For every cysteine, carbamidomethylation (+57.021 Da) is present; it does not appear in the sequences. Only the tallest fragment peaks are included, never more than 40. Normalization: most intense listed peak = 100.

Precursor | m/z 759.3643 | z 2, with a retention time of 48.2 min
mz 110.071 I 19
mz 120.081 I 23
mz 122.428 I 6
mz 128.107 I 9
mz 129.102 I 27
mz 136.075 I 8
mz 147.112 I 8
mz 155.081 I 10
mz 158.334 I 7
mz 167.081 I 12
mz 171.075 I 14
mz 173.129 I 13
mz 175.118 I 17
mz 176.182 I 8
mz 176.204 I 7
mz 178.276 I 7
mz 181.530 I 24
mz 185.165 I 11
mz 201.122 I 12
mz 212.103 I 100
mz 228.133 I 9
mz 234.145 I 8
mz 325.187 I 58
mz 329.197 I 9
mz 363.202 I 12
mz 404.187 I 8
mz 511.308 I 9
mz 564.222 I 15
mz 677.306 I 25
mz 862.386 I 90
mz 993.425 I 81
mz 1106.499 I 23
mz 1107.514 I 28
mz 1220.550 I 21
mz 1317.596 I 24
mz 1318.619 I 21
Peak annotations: 175.118 y1 +R, 404.187 y4 +GS[Formyl]G, 564.222 y5 +C, 677.306 y6 +L, 862.386 y8 +GQ, 993.425 y9 +M, 1106.499 y10 +L, 1220.550 y11 +N, 1317.596 y12 +P, 201.122 b2 +VT, 173.129 a2, 212.103 PN internal, 228.133 NL internal, 325.187 PNL internal
First choice: VTPNLMGQLCGS[Formyl]GR
Certainty: good, 85%
Alternative assignments: none of these [speculative, 15%]
Molecular formula: C61H104N20O21S2 | Precursor mass error: +0.9 ppm | Share of listed intensity explained: 63% | Cleavages seen: 9 of 13 | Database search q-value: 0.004 | Observed mass: 1516.714 Da

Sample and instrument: The sample was taken from Mus musculus. Sample details: material: liver extracellular matrix scaffold; genotype: wild type (Mfap2+/+ littermate); treatment: carbon tetrachloride (CCl4) injection; time: 8 weeks of CCl4; extract: decellularized insoluble matrix, in-solution digest. Proteins were proteolysed with trypsin. How were the spectra acquired? On LTQ Orbitrap Elite, using HCD.